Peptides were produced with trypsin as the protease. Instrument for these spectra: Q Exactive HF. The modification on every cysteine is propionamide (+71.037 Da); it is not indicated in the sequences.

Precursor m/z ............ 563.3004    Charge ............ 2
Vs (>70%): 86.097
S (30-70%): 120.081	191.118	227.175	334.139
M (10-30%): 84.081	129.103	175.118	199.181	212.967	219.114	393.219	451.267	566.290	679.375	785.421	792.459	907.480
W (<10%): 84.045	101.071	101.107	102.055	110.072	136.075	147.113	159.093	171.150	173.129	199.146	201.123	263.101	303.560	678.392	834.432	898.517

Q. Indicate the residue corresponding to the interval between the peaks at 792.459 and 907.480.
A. The interval measures 115.021 and matches aspartate (D), residue mass 115.027.

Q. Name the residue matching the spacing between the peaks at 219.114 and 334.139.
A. That is a gap of 115.025, so it matches aspartate (D) (residue mass 115.027).

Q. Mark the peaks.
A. 175.118 y1 +R, 451.267 y3 +YL, 566.290 y4 +D, 679.375 y5 +I, 792.459 y6 +L, 907.480 y7 +D, 219.114 b2 +AF, 334.139 b3 +D, 191.118 a2, 199.181 internal LI-CO, 227.175 internal LI, 263.101 internal FD, 86.097 immonium L/I, 120.081 immonium F, 136.075 immonium Y

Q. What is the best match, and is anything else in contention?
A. AFDLIDYLR, very high, 99%

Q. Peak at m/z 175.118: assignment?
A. m/z 175.118 is assigned as y1, that is, the last residue (R), charge 1+.

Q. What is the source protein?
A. Leucyl-cystinyl aminopeptidase (LNPEP, A0A3Q1MG97), residues 779 to 787.

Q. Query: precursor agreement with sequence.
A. The expected m/z is 563.3006, making the error -0.3 ppm.